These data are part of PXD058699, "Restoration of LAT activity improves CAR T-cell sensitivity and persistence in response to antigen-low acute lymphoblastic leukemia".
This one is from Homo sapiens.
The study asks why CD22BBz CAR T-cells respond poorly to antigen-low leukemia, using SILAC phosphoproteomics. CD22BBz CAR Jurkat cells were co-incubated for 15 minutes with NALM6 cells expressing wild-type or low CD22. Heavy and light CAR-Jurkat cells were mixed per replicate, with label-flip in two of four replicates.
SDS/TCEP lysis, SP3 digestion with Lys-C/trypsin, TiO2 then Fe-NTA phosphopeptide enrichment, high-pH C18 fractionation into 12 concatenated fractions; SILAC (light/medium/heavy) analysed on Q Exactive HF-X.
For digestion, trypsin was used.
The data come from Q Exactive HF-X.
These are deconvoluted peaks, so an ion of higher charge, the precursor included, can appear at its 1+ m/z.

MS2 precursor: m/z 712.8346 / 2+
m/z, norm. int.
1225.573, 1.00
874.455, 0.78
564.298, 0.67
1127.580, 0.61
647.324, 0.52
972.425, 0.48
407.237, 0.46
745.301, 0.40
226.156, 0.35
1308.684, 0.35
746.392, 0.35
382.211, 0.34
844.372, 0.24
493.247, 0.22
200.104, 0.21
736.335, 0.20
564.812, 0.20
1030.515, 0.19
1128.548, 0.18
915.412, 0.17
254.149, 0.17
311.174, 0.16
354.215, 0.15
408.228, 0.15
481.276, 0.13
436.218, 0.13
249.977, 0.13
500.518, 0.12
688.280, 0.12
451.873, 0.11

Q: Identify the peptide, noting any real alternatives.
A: QAPGVGAVGGGS[Phospho]PER[Label:13C(6)]
P(correct): 99%

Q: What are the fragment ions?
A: b2 = 200.104, PGV internal = 254.149, PGVG internal = 311.174, PGVGA internal = 382.211, y3 = 407.237, b5-NH3 = 436.218, PGVGAV internal = 481.276, b6-NH3 = 493.247, y7-H3PO4 = 647.324, y6 = 688.280, y7 = 745.301, y8-H3PO4 = 746.392, y8 = 844.372, y10-H3PO4 = 874.455, y9 = 915.412, y10 = 972.425, y13 = 1225.573

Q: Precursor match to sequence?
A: Since the calculated m/z is 712.8349, the error works out to -0.4 ppm.